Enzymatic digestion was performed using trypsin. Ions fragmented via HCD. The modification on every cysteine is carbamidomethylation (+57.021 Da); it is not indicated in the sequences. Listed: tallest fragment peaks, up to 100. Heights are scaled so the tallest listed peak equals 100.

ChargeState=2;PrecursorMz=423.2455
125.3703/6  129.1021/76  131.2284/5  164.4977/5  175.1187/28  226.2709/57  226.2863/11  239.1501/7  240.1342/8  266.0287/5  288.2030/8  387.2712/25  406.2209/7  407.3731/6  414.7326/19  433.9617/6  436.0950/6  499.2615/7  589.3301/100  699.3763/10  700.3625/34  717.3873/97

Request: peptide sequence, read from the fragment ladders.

The neutral mass of the precursor (m/z 423.2455, 2+) is 844.476 Da.

y ions in order from the C-terminus, measured from water plus a proton (19.018):
y1 175.1187: +156.1009 = R
y2 288.2030: +113.0843 = L/I
y3 387.2712: +99.0682 = V
y5 589.3301: +202.0589 = possibly A + M, or D + S
y6 717.3873: +128.0572 = Q
From the last y ion to the intact peptide (MH+): 128.10 = K

That gives KQ<gap 202.0589>VLR; these steps do not settle the rest. L = Leu or Ile.

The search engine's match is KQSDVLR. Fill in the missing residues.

- SD: calculated 202.059, observed 202.0589
Its calculated mass is 844.477 Da, and the precursor gives 844.476.

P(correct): 99%
Peak assignments:
y(1)+: 175.1187
y(2)+: 288.2030
y(3)+: 387.2712
y(5)+: 589.3301
y(6)+: 717.3873
y(6)-H2O+: 699.3763
y(6)-NH3+: 700.3625
b(2)-H2O+: 239.1501
b(2)-NH3+: 240.1342
prec-NH3++: 414.7326